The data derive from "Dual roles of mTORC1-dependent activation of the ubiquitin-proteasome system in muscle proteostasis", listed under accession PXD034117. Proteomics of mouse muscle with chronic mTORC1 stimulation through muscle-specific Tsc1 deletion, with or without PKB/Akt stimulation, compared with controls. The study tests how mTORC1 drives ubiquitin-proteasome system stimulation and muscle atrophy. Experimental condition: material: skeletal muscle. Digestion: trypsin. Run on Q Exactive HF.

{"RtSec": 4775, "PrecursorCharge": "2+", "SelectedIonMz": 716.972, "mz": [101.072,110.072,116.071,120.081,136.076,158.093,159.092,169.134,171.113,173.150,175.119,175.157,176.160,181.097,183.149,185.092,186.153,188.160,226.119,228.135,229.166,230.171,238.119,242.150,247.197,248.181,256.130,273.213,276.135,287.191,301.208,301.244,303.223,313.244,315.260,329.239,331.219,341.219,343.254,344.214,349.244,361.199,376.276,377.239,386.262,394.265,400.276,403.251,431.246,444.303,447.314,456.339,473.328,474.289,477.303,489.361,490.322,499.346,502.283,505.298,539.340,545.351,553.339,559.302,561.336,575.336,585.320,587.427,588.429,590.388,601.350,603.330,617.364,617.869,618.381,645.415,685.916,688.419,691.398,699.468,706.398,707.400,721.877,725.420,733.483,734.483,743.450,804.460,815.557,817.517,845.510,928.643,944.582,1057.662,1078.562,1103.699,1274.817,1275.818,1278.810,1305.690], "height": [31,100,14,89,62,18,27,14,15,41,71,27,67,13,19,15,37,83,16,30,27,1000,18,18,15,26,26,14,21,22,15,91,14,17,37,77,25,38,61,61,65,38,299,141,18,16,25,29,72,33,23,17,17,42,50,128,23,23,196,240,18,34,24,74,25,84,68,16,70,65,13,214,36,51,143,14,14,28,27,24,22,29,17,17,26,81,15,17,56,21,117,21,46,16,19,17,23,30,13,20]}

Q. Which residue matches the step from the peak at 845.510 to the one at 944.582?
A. A residue mass of 99.068, that of valine (V), matches the observed gap of 99.072.

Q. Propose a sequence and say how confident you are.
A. [TMT6plex]-FQIVQVLK[TMT6plex]
Probability correct: 99%
Not ruled out: none

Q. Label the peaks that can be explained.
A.
| m/z | ion |
|---|---|
| 101.072 | immonium Q |
| 120.081 | immonium F |
| 230.171 | whole tag |
| 341.219 | internal-QIV |
| 349.244 | a1 |
| 376.276 | y1 |
| 377.239 | b1 |
| 477.303 | a2 |
| 489.361 | y2 |
| 505.298 | b2 |
| 588.429 | y3 |
| 590.388 | a3 |
| 601.350 | b3-NH3 |
| 618.381 | b3 |
| 699.468 | y4-NH3 |
| 815.557 | y5 |
| 817.517 | a5 |
| 845.510 | b5 |
| 928.643 | y6 |
| 944.582 | b6 |
| 1057.662 | b7 |

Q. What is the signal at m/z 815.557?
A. m/z 815.557, ion y5, the last 5 residues (VQVLK), charge 1+.

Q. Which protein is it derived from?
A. Lon protease homolog 2, peroxisomal (Lonp2, Q9DBN5), residues 108 to 115.